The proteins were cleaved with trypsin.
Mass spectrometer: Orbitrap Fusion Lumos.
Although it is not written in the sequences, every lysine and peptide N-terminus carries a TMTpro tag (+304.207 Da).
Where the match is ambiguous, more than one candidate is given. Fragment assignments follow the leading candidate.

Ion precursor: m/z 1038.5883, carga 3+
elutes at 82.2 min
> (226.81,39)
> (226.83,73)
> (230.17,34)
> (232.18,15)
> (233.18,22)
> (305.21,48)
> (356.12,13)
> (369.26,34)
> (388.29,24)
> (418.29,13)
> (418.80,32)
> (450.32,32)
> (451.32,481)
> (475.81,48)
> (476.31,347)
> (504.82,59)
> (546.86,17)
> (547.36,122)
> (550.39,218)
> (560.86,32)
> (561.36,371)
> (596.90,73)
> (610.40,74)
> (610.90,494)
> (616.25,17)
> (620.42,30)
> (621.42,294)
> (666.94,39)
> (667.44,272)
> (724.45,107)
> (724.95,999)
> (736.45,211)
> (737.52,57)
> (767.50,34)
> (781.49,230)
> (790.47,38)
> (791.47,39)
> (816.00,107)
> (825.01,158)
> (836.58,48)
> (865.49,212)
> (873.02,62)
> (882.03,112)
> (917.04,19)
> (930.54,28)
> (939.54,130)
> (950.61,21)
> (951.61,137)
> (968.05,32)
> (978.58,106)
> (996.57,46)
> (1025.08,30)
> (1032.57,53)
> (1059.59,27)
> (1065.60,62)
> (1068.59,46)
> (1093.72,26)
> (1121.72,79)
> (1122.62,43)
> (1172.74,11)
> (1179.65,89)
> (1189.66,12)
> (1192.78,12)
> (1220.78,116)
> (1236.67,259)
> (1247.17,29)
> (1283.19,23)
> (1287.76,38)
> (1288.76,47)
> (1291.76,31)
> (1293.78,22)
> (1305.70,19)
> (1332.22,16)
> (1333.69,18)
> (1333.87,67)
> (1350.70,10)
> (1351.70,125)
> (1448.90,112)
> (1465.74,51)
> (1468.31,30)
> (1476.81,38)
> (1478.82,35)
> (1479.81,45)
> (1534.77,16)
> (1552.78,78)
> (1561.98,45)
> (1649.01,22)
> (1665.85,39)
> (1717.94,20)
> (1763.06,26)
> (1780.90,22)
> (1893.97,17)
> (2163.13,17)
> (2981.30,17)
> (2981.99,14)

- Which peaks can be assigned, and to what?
  451.32 is y1, 550.39 is y2, 621.42 is y3, 736.45 is y4, 865.49 is y5, 978.58 is y6, 1065.60 is y7, 1179.65 is y9, 1236.67 is y10, 1351.70 is y11, 1465.74 is y12, 1552.78 is y13, 1665.85 is y14, 1780.90 is y15, 1893.97 is y16, 2163.13 is y19, 737.52 is b1, 369.26 is b1^2, 836.58 is b2, 418.80 is b2^2, 951.61 is b3, 476.31 is b3^2, 504.82 is b4^2, 1121.72 is b5, 561.36 is b5^2, 1220.78 is b6, 610.90 is b6^2, 1333.87 is b7, 667.44 is b7^2, 1448.90 is b8, 724.95 is b8^2, 1561.98 is b9, 781.49 is b9^2, 1649.01 is b10, 825.01 is b10^2, 1763.06 is b11, 882.03 is b11^2, 939.54 is b12^2, 968.05 is b13^2, 996.57 is b14^2, 1025.08 is b15^2, 1068.59 is b16^2, 1189.66 is b18^2, 1247.17 is b19^2, 1332.22 is b21^2, 1333.69 is y11-H2O, 1534.77 is y13-H2O, 816.00 is b10-H2O^2, 873.02 is b11-H2O^2, 930.54 is b12-H2O^2, 1059.59 is b16-H2O^2, 1093.72 is a5, 1192.78 is a6, 1032.57 is precursor-H2O^3, 305.21 is intact tag

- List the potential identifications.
  1. KVDGLVLDLSNN[+0.9840]GGGSLEDAVK | very high

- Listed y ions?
  y1, y2, y3, y4, y5, y6, y7, y9, y10, y11, y12, y13, y14, y15, y16 and y19.

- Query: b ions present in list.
  b1, b2, b3, b4, b5, b6, b7, b8, b9, b10, b11, b12, b13, b14, b15, b16, b18, b19 and b21.

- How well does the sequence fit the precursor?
  We calculate m/z 1038.5885, so the error is -0.2 ppm.